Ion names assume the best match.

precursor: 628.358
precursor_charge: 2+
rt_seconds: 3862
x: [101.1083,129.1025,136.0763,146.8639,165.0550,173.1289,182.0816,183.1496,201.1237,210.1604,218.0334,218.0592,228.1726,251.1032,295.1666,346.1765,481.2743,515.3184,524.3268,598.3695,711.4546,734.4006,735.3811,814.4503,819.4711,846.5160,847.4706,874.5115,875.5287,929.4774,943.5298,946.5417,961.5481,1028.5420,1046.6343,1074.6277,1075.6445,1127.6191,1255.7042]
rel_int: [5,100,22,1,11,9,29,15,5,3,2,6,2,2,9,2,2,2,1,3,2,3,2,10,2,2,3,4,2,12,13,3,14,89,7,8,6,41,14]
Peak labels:
y1	182.0816
y2	295.1666
y6	814.4503
y7	929.4774
y8	1028.5420
y9	1127.6191
b2	228.1726
b5	598.3695
b6	711.4546
b7	874.5115
b8	961.5481
b8^2+	481.2743
b9	1074.6277
b2-H2O	210.1604
b8-H2O	943.5298
a1	101.1083
a9	1046.6343
parent	1255.7042
SL-CO internal	173.1289
SL internal	201.1237
YS internal	251.1032
immonium Y	136.0763
First choice: KVVDRIYSLY (confident)
Mods: none
Chemical formula: C59H94N14O16
Calculated monoisotopic mass: 1254.6972 Da
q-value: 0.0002
Protein's organism: Homo sapiens
Neutral mass: 1254.701 Da

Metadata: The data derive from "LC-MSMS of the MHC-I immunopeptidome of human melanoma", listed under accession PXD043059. The sample was obtained from Homo sapiens. No protease was used to prepare these peptides. Acquisition was done on orbitrap.